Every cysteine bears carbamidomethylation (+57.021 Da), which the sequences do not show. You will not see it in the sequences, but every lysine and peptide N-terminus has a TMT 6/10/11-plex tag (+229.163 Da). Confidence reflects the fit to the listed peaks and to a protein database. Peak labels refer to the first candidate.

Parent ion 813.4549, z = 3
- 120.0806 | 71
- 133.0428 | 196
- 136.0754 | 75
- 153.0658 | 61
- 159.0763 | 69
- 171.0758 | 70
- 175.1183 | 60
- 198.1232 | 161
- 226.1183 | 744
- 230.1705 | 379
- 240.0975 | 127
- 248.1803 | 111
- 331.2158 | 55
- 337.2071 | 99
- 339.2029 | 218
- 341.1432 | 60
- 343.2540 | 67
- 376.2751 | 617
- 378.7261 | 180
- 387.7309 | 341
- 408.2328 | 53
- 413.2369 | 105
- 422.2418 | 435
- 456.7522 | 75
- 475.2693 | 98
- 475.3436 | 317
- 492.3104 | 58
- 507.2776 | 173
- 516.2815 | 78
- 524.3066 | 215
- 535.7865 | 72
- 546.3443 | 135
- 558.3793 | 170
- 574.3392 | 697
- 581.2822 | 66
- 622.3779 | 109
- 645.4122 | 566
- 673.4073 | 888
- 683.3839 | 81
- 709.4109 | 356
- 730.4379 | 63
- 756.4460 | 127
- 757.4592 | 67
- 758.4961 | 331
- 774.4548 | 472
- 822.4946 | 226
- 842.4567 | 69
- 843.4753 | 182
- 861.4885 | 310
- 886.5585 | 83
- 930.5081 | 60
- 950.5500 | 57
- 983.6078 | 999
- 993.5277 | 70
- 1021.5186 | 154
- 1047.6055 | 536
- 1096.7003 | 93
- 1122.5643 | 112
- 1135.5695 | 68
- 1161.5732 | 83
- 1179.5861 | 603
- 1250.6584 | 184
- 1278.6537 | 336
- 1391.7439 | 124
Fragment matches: y1 +K at 376.2751, y2 +V at 475.3436, y3 +M(ox) at 622.3779, y4 +S at 709.4109, y5 +L at 822.4946, y6 +Q at 950.5500, y7 +P at 1047.6055, y7++ at 524.3066, b1 +T at 331.2158, b3 +SG at 475.2693, b4 +V at 574.3392, b5 +V at 673.4073, b6 +T at 774.4548, b7 +S at 861.4885, b8 +C at 1021.5186, b9 +T at 1122.5643, b10 +G at 1179.5861, b11 +V at 1278.6537, b12 +L at 1391.7439, y3-CH4SO at 558.3793, y5-CH4SO at 758.4961, y6-CH4SO at 886.5585, y7-CH4SO at 983.6078, y7-CH4SO++ at 492.3104, b6-H2O at 756.4460, b7-H2O at 843.4753, b10-H2O at 1161.5732, a4 at 546.3443, a5 at 645.4122, a8 at 993.5277, a11 at 1250.6584, internal TG at 159.0763, internal PQ-CO at 198.1232, internal PQ at 226.1183, internal LPQ at 339.2029, imm. C(cam) at 133.0428, tag ion at 230.1705
Best candidate: TSGVVTSCTGVLPQLSM(ox)VK
Certainty: 0.90
Precursor mass error: +4.2 ppm
Share of listed intensity explained: 79%
Bonds covered: 17 of 18
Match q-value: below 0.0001
Source protein: DNA replication licensing factor MCM2 (MCM2, P49736)
Species: Homo sapiens
Residues the ladder does not order: S2-G3

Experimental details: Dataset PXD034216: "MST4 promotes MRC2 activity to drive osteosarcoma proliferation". Source species: Homo sapiens. Experimental condition: strain: SaOS-2; material: osteosarcoma cells; tmt mix: MST4 overexpression and empty vector control, three replicates each. For digestion, trypsin was used. Spectra from Orbitrap Fusion, fragmentation method HCD.